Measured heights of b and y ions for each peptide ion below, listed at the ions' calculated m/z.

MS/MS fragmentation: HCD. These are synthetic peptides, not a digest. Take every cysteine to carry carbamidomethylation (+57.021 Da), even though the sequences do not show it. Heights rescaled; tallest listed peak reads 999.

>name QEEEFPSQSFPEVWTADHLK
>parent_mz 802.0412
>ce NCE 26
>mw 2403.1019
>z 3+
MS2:
ion at 147.113, 23 y1;
ion at 258.108, 106 b2;
ion at 260.197, 17 y2;
ion at 387.151, 43 b3;
ion at 397.256, 68 y3;
ion at 435.727, 40 y7++;
ion at 485.261, 17 y8++;
ion at 512.283, 56 y4;
ion at 516.194, 57 b4;
ion at 583.320, 57 y5;
ion at 598.309, 578 y10++;
ion at 663.262, 158 b5;
ion at 671.843, 112 y11++;
ion at 684.367, 161 y6;
ion at 715.359, 42 y12++;
ion at 760.315, 12 b6;
ion at 779.388, 46 y13++;
ion at 822.904, 47 y14++;
ion at 847.347, 16 b7;
ion at 870.447, 295 y7;
ion at 871.431, 999 y15++;
ion at 944.965, 244 y16++;
ion at 969.515, 118 y8;
ion at 975.405, 26 b8;
ion at 1009.486, 16 y17++;
ion at 1062.438, 59 b9;
ion at 1074.008, 75 y18++;
ion at 1098.558, 59 y9;
ion at 1195.611, 762 y10;
ion at 1209.506, 67 b10;
ion at 1342.679, 54 y11;
ion at 1429.711, 53 y12;
ion at 1435.601, 10 b12

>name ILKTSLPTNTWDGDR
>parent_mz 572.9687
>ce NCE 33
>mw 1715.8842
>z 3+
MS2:
ion at 175.119, 313 y1;
ion at 227.175, 187 b2;
ion at 290.146, 11 y2;
ion at 324.640, 29 y5++;
ion at 347.167, 895 y3;
ion at 355.270, 49 b3;
ion at 375.164, 35 y6++;
ion at 377.247, 22 b7++;
ion at 427.771, 15 b8++;
ion at 456.318, 63 b4;
ion at 462.194, 999 y4;
ion at 484.792, 11 b9++;
ion at 531.236, 180 y9++;
ion at 535.316, 37 b10++;
ion at 543.350, 155 b5;
ion at 628.356, 31 b11++;
ion at 648.274, 929 y5;
ion at 656.434, 440 b6;
ion at 745.865, 99 y13++;
ion at 749.321, 470 y6;
ion at 802.407, 21 y14++;
ion at 854.535, 54 b8;
ion at 863.364, 459 y7;
ion at 964.412, 205 y8;
ion at 968.578, 34 b9;
ion at 1061.465, 173 y9;
ion at 1069.625, 19 b10;
ion at 1261.581, 23 y11;
ion at 1362.628, 21 y12

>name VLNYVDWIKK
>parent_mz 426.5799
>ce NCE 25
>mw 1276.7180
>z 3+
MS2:
ion at 147.113, 73 y1;
ion at 213.160, 235 b2;
ion at 275.208, 83 y2;
ion at 287.689, 40 y4++;
ion at 327.203, 59 b3;
ion at 345.203, 23 y5++;
ion at 388.292, 44 y3;
ion at 394.737, 42 y6++;
ion at 476.269, 234 y7++;
ion at 490.266, 45 b4;
ion at 533.290, 999 y8++;
ion at 574.371, 114 y4;
ion at 589.334, 11 b5;
ion at 589.832, 698 y9++;
ion at 689.398, 282 y5;
ion at 704.361, 7 b6;
ion at 788.466, 367 y6;
ion at 890.441, 6 b7;
ion at 951.530, 133 y7;
ion at 1065.573, 27 y8

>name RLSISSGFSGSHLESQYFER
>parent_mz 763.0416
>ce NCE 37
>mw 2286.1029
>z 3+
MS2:
ion at 175.119, 820 y1;
ion at 226.119, 284 y3++;
ion at 470.309, 105 b4;
ion at 604.788, 86 y9++;
ion at 608.807, 334 b12++;
ion at 614.293, 143 y4;
ion at 665.349, 106 b13++;
ion at 701.394, 491 b7;
ion at 729.870, 185 b14++;
ion at 829.384, 740 y6;
ion at 837.416, 95 b16++;
ion at 848.462, 195 b8;
ion at 935.495, 163 b9;
ion at 958.427, 999 y7;
ion at 992.516, 284 b10;
ion at 1071.510, 926 y8;
ion at 1079.548, 753 b11;
ion at 1208.569, 199 y9

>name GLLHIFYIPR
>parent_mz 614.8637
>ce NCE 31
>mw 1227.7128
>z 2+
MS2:
ion at 171.113, 85 b2;
ion at 175.119, 63 y1;
ion at 272.172, 151 y2;
ion at 284.197, 28 b3;
ion at 385.256, 57 y3;
ion at 421.256, 337 b4;
ion at 473.269, 604 y7++;
ion at 529.811, 121 y8++;
ion at 534.340, 150 b5;
ion at 548.319, 182 y4;
ion at 586.353, 12 y9++;
ion at 681.408, 49 b6;
ion at 695.388, 999 y5;
ion at 808.472, 842 y6;
ion at 844.472, 50 b7;
ion at 945.531, 377 y7;
ion at 957.556, 32 b8;
ion at 1058.615, 60 y8

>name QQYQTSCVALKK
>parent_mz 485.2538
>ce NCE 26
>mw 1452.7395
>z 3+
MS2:
ion at 147.113, 132 y1;
ion at 230.168, 45 y4++;
ion at 257.124, 88 b2;
ion at 275.208, 139 y2;
ion at 279.702, 64 y5++;
ion at 359.718, 171 y6++;
ion at 388.292, 137 y3;
ion at 403.234, 311 y7++;
ion at 420.188, 97 b3;
ion at 453.758, 705 y8++;
ion at 459.329, 570 y4;
ion at 517.787, 322 y9++;
ion at 548.246, 64 b4;
ion at 558.397, 399 y5;
ion at 599.318, 999 y10++;
ion at 649.294, 55 b5;
ion at 654.324, 94 b11++;
ion at 663.348, 78 y11++;
ion at 718.428, 445 y6;
ion at 736.326, 23 b6;
ion at 805.460, 223 y7;
ion at 896.357, 18 b7;
ion at 906.508, 267 y8;
ion at 1034.566, 10 y9

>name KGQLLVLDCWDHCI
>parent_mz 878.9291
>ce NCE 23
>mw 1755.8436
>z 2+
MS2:
ion at 292.133, 222 y2;
ion at 314.182, 55 b3;
ion at 427.266, 153 b4;
ion at 429.191, 348 y3;
ion at 540.350, 376 b5;
ion at 544.218, 122 y4;
ion at 639.419, 396 b6;
ion at 730.298, 74 y5;
ion at 733.366, 563 b12++;
ion at 752.503, 290 b7;
ion at 813.382, 999 b13++;
ion at 814.882, 78 y13++;
ion at 867.530, 288 b8;
ion at 890.328, 321 y6;
ion at 1005.355, 285 y7;
ion at 1118.439, 466 y8;
ion at 1213.640, 69 b10;
ion at 1217.508, 289 y9;
ion at 1328.667, 208 b11;
ion at 1330.592, 138 y10;
ion at 1443.676, 40 y11;
ion at 1465.726, 42 b12

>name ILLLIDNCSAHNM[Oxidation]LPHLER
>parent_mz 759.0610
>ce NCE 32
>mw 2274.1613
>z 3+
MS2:
ion at 175.119, 280 y1;
ion at 227.175, 999 b2;
ion at 304.162, 54 y2;
ion at 340.259, 454 b3;
ion at 453.344, 54 b4;
ion at 581.793, 59 y9++;
ion at 651.357, 604 y5;
ion at 797.864, 243 y13++;
ion at 855.378, 522 y14++;
ion at 911.920, 633 y15++;
ion at 968.462, 336 y16++;
ion at 1025.004, 319 y17++;
ion at 1025.520, 396 y8;
ion at 1081.546, 76 y18++

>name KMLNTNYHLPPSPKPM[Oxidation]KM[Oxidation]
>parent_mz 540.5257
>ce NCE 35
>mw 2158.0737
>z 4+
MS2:
ion at 166.053, 648 y1;
ion at 260.143, 76 b2;
ion at 269.622, 124 y4++;
ion at 294.148, 317 y2;
ion at 348.845, 94 y9+++;
ion at 373.227, 23 b3;
ion at 382.196, 141 y6++;
ion at 425.712, 29 y7++;
ion at 432.226, 75 y11+++;
ion at 466.240, 93 b12+++;
ion at 474.238, 853 y8++;
ion at 501.745, 533 b8++;
ion at 522.764, 999 y9++;
ion at 538.236, 726 y4;
ion at 558.278, 364 y14+++;
ion at 558.287, 364 b9++;
ion at 579.307, 73 y10++;
ion at 588.317, 42 b5;
ion at 596.292, 61 y15+++;
ion at 606.813, 205 b10++;
ion at 633.987, 48 y16+++;
ion at 666.331, 86 y5;
ion at 677.667, 51 y17+++;
ion at 698.856, 110 b12++;
ion at 702.360, 134 b6;
ion at 747.382, 68 b13++;
ion at 763.384, 186 y6;
ion at 786.389, 87 y13++;
ion at 850.416, 78 y7;
ion at 865.424, 342 b7;
ion at 893.934, 62 y15++;
ion at 947.469, 164 y8;
ion at 950.476, 37 y16++;
ion at 1002.483, 128 b8;
ion at 1044.522, 198 y9;
ion at 1115.567, 235 b9

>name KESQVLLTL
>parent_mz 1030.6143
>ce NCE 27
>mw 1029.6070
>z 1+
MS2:
ion at 473.235, 71 b4;
ion at 572.304, 352 b5;
ion at 685.388, 582 b6;
ion at 798.472, 999 b7;
ion at 899.520, 570 b8

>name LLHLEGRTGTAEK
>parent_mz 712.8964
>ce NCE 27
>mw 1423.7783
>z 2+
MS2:
ion at 147.113, 52 y1;
ion at 276.155, 39 y2;
ion at 347.193, 20 y3;
ion at 364.234, 286 b3;
ion at 477.318, 69 b4;
ion at 505.262, 19 y5;
ion at 531.283, 23 y10++;
ion at 575.322, 24 b11++;
ion at 599.812, 999 y11++;
ion at 606.361, 48 b5;
ion at 639.844, 183 b12++;
ion at 656.354, 138 y12++;
ion at 819.432, 145 y8;
ion at 948.474, 194 y9;
ion at 1061.559, 254 y10;
ion at 1078.600, 25 b10;
ion at 1149.637, 33 b11;
ion at 1198.617, 46 y11;
ion at 1278.680, 53 b12

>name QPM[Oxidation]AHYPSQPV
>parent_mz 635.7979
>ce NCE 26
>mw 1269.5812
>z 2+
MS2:
ion at 118.086, 11 y1;
ion at 215.139, 999 y2;
ion at 226.119, 5 b2;
ion at 343.198, 12 y3;
ion at 464.703, 23 b8++;
ion at 527.282, 51 y5;
ion at 528.732, 28 b9++;
ion at 571.769, 8 y10++;
ion at 577.258, 8 b10++;
ion at 690.346, 20 y6;
ion at 744.313, 31 b6;
ion at 898.442, 8 y8;
ion at 928.398, 24 b8;
ion at 1045.477, 10 y9;
ion at 1056.457, 165 b9

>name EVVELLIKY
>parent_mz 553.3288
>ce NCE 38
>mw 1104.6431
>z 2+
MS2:
ion at 182.081, 176 y1;
ion at 229.118, 626 b2;
ion at 310.176, 999 y2;
ion at 328.187, 50 b3;
ion at 423.260, 171 y3;
ion at 457.229, 53 b4;
ion at 536.344, 100 y4;
ion at 570.313, 40 b5;
ion at 649.428, 121 y5;
ion at 683.397, 13 b6;
ion at 778.471, 115 y6;
ion at 877.539, 99 y7